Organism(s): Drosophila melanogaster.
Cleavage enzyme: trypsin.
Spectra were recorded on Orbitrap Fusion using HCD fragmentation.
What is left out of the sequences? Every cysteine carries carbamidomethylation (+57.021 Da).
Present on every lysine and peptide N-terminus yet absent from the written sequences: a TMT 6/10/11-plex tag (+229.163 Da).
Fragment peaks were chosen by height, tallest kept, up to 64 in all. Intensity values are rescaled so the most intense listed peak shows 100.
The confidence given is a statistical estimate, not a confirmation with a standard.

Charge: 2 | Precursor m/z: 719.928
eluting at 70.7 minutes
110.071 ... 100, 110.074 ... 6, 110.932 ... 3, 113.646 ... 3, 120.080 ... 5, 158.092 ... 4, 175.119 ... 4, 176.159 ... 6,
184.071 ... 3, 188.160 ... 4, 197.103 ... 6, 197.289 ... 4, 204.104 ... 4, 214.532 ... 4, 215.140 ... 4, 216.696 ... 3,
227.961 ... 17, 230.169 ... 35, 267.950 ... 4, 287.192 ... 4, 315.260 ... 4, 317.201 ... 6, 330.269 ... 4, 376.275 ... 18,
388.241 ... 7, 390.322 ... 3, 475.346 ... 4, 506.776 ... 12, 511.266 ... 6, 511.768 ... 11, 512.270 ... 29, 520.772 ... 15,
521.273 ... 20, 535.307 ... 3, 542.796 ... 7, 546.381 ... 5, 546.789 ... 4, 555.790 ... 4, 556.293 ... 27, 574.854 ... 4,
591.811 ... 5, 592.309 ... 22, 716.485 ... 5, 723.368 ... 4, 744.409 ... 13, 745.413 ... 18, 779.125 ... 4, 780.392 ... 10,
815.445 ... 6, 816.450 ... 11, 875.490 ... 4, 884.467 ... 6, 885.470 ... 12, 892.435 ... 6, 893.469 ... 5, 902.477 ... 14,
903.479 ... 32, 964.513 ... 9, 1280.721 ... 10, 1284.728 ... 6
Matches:
1. SAFGMGLAVK (90%)
Mods: only the fixed ones | Calculated mass: 1437.8420 Da | Explained intensity: 19% | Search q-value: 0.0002 | Source protein: SAM50-like protein CG7639 (CG7639, Q9V784) | Location: 398-407 | Taxon: Drosophila melanogaster | Precursor neutral mass: 1437.841 Da | Stretches of unproven order: G4-M5
What each peak is:
110.071 ... 100 "?", 110.074 ... 6 "?", 110.932 ... 3 "?", 113.646 ... 3 "?", 120.080 ... 5 "imm. F", 158.092 ... 4 "?", 175.119 ... 4 "?", 176.159 ... 6 "?",
184.071 ... 3 "?", 188.160 ... 4 "?", 197.103 ... 6 "?", 197.289 ... 4 "?", 204.104 ... 4 "?", 214.532 ... 4 "?", 215.140 ... 4 "?", 216.696 ... 3 "?",
227.961 ... 17 "?", 230.169 ... 35 "cleaved tag", 267.950 ... 4 "?", 287.192 ... 4 "?", 315.260 ... 4 "?", 317.201 ... 6 "b1", 330.269 ... 4 "?", 376.275 ... 18 "y1",
388.241 ... 7 "b2", 390.322 ... 3 "?", 475.346 ... 4 "y2", 506.776 ... 12 "?", 511.266 ... 6 "?", 511.768 ... 11 "?", 512.270 ... 29 "?", 520.772 ... 15 "?",
521.273 ... 20 "?", 535.307 ... 3 "b3", 542.796 ... 7 "?", 546.381 ... 5 "y3", 546.789 ... 4 "?", 555.790 ... 4 "?", 556.293 ... 27 "?", 574.854 ... 4 "?",
591.811 ... 5 "?", 592.309 ... 22 "?", 716.485 ... 5 "y5", 723.368 ... 4 "b5", 744.409 ... 13 "?", 745.413 ... 18 "?", 779.125 ... 4 "?", 780.392 ... 10 "b6",
815.445 ... 6 "?", 816.450 ... 11 "?", 875.490 ... 4 "?", 884.467 ... 6 "?", 885.470 ... 12 "?", 892.435 ... 6 "?", 893.469 ... 5 "b7", 902.477 ... 14 "?",
903.479 ... 32 "?", 964.513 ... 9 "b8", 1280.721 ... 10 "?", 1284.728 ... 6 "?"